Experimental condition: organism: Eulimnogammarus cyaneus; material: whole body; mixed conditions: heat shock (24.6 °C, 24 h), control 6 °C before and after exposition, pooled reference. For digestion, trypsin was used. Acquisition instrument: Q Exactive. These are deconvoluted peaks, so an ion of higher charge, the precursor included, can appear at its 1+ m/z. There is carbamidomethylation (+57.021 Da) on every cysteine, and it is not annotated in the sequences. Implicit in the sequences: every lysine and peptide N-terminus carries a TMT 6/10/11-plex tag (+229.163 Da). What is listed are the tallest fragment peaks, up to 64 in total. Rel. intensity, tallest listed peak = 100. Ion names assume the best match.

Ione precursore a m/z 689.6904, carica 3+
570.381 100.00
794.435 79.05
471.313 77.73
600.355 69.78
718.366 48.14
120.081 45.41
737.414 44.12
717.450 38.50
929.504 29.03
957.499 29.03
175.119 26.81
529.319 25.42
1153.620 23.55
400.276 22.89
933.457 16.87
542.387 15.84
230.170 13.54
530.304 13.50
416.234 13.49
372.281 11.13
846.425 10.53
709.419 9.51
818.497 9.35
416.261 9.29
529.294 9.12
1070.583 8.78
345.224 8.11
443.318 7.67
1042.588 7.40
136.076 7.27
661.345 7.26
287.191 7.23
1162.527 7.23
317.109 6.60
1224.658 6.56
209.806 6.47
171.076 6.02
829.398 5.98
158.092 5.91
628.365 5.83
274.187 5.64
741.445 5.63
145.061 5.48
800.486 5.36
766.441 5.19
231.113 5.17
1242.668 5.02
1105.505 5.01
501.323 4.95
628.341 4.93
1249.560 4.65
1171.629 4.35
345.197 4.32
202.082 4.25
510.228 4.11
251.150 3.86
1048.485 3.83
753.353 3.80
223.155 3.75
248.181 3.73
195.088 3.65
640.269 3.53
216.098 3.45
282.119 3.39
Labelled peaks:
m/z 175.119: y1
m/z 274.187: y2
m/z 345.224: y3
m/z 416.261: y4
m/z 530.304: y5
m/z 661.345: y6
m/z 718.366: y7
m/z 846.425: y8
m/z 933.457: y9
m/z 1048.485: y10
m/z 1105.505: y11
m/z 1162.527: y12
m/z 1249.560: y13
m/z 287.191: b1
m/z 400.276: b2
m/z 471.313: b3
m/z 570.381: b4
m/z 717.450: b5
m/z 818.497: b6
m/z 158.092: y1-NH3
m/z 829.398: y8-NH3
m/z 800.486: b6-H2O
m/z 372.281: a2
m/z 443.318: a3
m/z 542.387: a4
m/z 145.061: SG internal
m/z 202.082: SGG internal
m/z 216.098: SQ internal
m/z 317.109: SGGD internal
m/z 120.081: F immonium
m/z 230.170: whole tag
Proposed sequence: GLAVFTSGGDSQGMNAAVR
P(correct): 99%
Calculated monoisotopic mass: 2066.0418 Da
Precursor mass error: +3.7 ppm
Matched intensity: 55%
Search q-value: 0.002
Order taken from the database: none